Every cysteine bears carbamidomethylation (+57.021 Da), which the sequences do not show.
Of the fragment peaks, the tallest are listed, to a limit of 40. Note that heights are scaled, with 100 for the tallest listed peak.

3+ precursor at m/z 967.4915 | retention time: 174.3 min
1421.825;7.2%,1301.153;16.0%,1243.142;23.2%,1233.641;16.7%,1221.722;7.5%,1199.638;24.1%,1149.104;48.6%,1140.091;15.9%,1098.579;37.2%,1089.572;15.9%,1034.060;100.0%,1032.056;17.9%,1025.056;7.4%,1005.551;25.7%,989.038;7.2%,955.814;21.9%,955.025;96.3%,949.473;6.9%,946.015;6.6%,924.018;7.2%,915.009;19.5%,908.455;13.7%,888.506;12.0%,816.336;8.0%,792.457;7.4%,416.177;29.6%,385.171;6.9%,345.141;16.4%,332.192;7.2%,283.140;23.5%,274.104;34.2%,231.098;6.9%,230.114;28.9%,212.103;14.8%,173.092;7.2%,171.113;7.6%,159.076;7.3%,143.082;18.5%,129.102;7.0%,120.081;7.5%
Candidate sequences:
* AASADSTTEGTPADGFTVLSTKSLFLGQK [90%]
Modifications: none; Chemical formula: C126H202N32O46; Theoretical neutral mass: 2899.4451 Da; Cleavages seen: 13 of 28; Measured neutral mass: 2899.453 Da; Residues whose order the peaks leave open: A4-D5, P12-F16, T17-V18, L19-K22, S23-L26, G27-K29
Annotated peaks:
- Imm-F, 120.081
- y1-18, 129.102
- b2, 143.082
- AS internal, 159.076
- LG internal, 171.113
- b3-18, 212.103
- b3, 230.114
- TE internal, 231.098
- SAD internal, 274.104
- b4-18, 283.140
- y3, 332.192
- ASAD internal, 345.141
- EGTP internal, 385.171
- b5, 416.177
- y7, 792.457
- b9-18, 816.336
- y18-18^2, 946.015
- y18^2, 955.025
- y19^2, 1005.551
- y20-18^2, 1025.056
- y20^2, 1034.060
- y21-18^2, 1089.572
- y21^2, 1098.579
- y22-18^2, 1140.091
- y22^2, 1149.104
- y23^2, 1199.638
- y11, 1221.722
- y24^2, 1243.142
- y13, 1421.825

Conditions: Derived from Homo sapiens. Sample details: material: cells; strain: 143B.TK- and its rho0 derivative (mixed); method: SILAC labelling, Q Exactive; silac mix: rho0 cells versus parental 143B.TK- cells. Protein cleavage by trypsin. The spectra were recorded with HCD fragmentation.